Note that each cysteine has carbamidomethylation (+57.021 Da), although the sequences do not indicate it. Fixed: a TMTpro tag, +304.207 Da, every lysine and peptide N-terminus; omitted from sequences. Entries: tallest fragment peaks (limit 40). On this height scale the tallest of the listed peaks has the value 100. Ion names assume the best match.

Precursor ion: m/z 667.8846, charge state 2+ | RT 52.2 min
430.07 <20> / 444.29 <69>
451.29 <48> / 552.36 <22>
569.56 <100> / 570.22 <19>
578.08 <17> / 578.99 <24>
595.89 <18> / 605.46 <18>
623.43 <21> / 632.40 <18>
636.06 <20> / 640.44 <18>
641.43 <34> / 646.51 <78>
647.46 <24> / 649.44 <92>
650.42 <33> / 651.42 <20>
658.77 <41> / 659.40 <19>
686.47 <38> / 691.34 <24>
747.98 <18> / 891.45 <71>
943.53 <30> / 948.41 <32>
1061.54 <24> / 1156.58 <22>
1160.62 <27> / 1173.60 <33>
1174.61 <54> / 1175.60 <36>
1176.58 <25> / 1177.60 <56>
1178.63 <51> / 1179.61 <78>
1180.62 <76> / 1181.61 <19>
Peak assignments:
m/z 444.29: y4
m/z 649.44: b4
m/z 650.42: b4 13C
m/z 658.77: prec-H2O(2+)
m/z 686.47: y6
m/z 891.45: b6
m/z 943.53: y9
m/z 948.41: b7
m/z 1061.54: b8
m/z 1160.62: b9
What it could be:
1. SGAELEGLVR: secure
Modified residues: only the fixed ones
Molecular formula: C51[13C]7H100N14[15N]2O19
Error: +1.5 ppm
Explained intensity: 31%
Species: Homo sapiens
Order taken from the database: G2-E4, L5-E6

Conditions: The sample was sourced from Homo sapiens. For digestion, trypsin was used. Instrument used: Orbitrap Eclipse. Fragmentation used: CID. Low-resolution MS/MS; allow 0.5 m/z on fragment masses.